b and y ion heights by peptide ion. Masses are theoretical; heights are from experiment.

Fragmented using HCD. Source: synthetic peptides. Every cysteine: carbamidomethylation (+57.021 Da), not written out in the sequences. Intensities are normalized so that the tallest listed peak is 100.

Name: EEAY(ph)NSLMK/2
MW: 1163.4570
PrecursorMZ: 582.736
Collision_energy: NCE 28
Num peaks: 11
147.11 37 y1
259.09 13 b2
278.15 37 y2
330.13 1 b3
391.24 9 y3
453.69 100 y7^2
478.27 22 y4
518.21 1 y8^2
592.31 41 y5
835.34 54 y6
906.38 69 y7

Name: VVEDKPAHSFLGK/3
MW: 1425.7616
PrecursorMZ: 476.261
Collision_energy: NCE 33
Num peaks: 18
147.11 14 y1
199.14 28 b2
204.13 41 y2
317.22 17 y3
344.69 4 y6^2
428.74 18 y8^2
464.29 10 y4
482.25 2 b9^2
492.78 26 y9^2
550.30 16 y10^2
551.32 25 y5
614.82 31 y11^2
664.35 29 y12^2
688.38 18 y6
759.41 11 y7
856.47 100 y8
984.56 4 y9
1099.59 5 y10

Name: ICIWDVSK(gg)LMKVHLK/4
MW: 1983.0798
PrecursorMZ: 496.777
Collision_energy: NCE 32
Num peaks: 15
147.11 17 y1
260.20 18 y2
274.12 72 b2
387.21 27 b3
397.26 13 y3
496.32 22 y4
555.84 25 y8^2
599.36 100 y9^2
624.42 10 y5
648.89 30 y10^2
688.31 18 b5
706.41 40 y11^2
755.46 17 y6
799.45 50 y12^2
868.54 18 y7

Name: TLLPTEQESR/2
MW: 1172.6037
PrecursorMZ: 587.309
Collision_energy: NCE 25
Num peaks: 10
215.14 72 b2
262.15 2 y2
328.22 20 b3
423.70 66 y7^2
480.24 44 y8^2
519.25 2 y4
648.29 2 y5
749.34 4 y6
846.40 100 y7
959.48 17 y8

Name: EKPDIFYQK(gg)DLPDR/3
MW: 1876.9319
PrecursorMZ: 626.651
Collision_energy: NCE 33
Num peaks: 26
175.12 38 y1
194.10 2 y3^2
258.14 5 b2
290.15 5 y2
387.20 100 y3
429.23 6 y6^2
470.22 3 b4
493.26 3 y7^2
500.28 77 y4
574.79 8 y8^2
583.31 8 b5
615.31 78 y5
648.32 6 y9^2
704.86 2 y10^2
730.38 6 b6
746.38 2 b11^2
762.38 5 y11^2
810.90 17 y12^2
857.45 51 y6
893.44 4 b7
985.51 34 y7
1021.50 3 b8
1148.57 42 y8
1295.64 27 y9
1408.72 6 y10
1523.75 4 y11

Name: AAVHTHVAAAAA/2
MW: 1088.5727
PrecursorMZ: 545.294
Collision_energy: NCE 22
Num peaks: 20
143.08 3 b2
161.09 9 y2
232.13 4 y3
303.17 3 y4
358.70 1 b7^2
374.20 2 y5
379.21 2 b4
394.21 7 b8^2
424.72 2 y9^2
429.73 32 b9^2
465.25 100 b10^2
474.26 3 y10^2
500.77 89 b11^2
509.78 2 y11^2
617.32 2 b6
716.38 3 b7
787.42 4 b8
848.44 1 y9
858.46 5 b9
929.50 6 b10

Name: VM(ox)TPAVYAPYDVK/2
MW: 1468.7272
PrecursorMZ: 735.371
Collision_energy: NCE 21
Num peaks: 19
147.11 4 y1
246.18 11 y2
247.11 84 b2
348.16 100 b3
361.21 2 y3
516.25 5 b5
561.80 16 y10^2
612.32 38 y11^2
615.32 14 b6
621.32 24 y5
685.84 6 y12^2
692.36 18 y6
778.38 5 b7
849.42 6 b8
855.42 24 y7
954.49 6 y8
1025.53 4 y9
1122.58 61 y10
1223.63 32 y11

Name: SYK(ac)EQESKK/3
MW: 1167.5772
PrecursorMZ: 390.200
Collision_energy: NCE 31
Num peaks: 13
147.11 85 y1
181.62 14 y3^2
251.10 17 b2
275.21 28 y2
362.24 52 y3
421.21 29 b3
459.75 100 y7^2
491.28 28 y4
541.28 16 y8^2
550.25 4 b4
619.34 35 y5
748.38 65 y6
918.49 11 y7

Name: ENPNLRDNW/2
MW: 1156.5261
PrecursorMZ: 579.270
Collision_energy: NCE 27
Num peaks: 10
205.10 17 y1
244.09 23 b2
319.14 6 y2
457.73 100 y7^2
477.23 4 b8^2
590.27 15 y4
703.35 12 y5
817.40 17 y6
914.45 86 y7
953.44 11 b8

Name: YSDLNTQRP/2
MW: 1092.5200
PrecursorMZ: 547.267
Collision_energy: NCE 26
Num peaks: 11
116.07 16 y1
251.10 41 b2
272.17 16 y2
366.13 48 b3
489.74 12 b8^2
501.28 46 y4
615.32 85 y5
728.40 40 y6
843.43 100 y7
930.46 72 y8
978.46 15 b8

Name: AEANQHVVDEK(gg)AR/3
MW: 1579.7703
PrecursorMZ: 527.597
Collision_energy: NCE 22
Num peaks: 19
201.09 26 b2
246.16 1 y2
272.12 3 b3
366.69 2 y5^2
375.68 3 b7^2
416.22 1 y6^2
425.21 3 b8^2
482.73 1 b9^2
488.29 1 y3
534.28 3 y8^2
598.31 3 y9^2
617.34 2 y4
655.33 13 y10^2
668.32 2 b11^2
690.85 100 y11^2
732.36 6 y5
750.35 1 b7
755.37 9 y12^2
831.43 3 y6

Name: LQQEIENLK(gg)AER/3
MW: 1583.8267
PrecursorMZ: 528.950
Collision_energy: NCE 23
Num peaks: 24
175.12 6 y1
242.15 49 b2
304.16 6 y2
309.17 7 y4^2
365.71 12 y5^2
370.21 6 b3
375.20 30 y3
422.74 14 y6^2
487.26 9 y7^2
499.25 8 b4
543.80 11 y8^2
605.82 4 b9^2
608.32 11 y9^2
612.34 10 b5
617.34 37 y4
672.35 100 y10^2
730.42 6 y5
736.38 15 y11^2
741.38 7 b6
844.46 8 y6
855.42 13 b7
968.50 4 b8
973.51 4 y7
1086.59 3 y8